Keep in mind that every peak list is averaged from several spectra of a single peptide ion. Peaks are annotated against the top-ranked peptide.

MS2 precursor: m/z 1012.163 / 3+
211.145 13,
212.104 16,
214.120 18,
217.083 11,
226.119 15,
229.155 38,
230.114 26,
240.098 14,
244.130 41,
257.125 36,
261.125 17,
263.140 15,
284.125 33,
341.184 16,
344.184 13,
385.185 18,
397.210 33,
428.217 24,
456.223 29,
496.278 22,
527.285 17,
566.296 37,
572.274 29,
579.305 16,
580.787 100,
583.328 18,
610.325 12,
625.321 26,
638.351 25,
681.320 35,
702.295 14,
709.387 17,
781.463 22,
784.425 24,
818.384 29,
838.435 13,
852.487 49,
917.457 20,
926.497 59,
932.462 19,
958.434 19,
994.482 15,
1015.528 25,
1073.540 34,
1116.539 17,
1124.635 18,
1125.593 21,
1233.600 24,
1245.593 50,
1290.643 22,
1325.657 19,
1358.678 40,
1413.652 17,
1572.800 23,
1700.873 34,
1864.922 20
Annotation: 212.104 -> internal-GAT-H2O, 230.114 -> internal-GAT, 240.098 -> b3-NH3, 257.125 -> b3, 385.185 -> b4, 456.223 -> b5, 566.296 -> y5, 681.320 -> y6, 818.384 -> y7, 917.457 -> y8, 932.462 -> y18++, 1073.540 -> y10, 1233.600 -> y24++, 1245.593 -> y12, 1325.657 -> y26++, 1358.678 -> y13, 1572.800 -> y15, 1700.873 -> y17
Possible peptides:
1. NAAQALTDDGTLYGATILGDGVVHN(deam)SFGQK, probability 99%
Modifications: deamidation on N25
Chemical formula: C131H204N36O47
Calculated mass: 3033.4680 Da

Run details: In terms of species, the sample is from Escherichia coli. The technique used to fragment the peptides was HCD.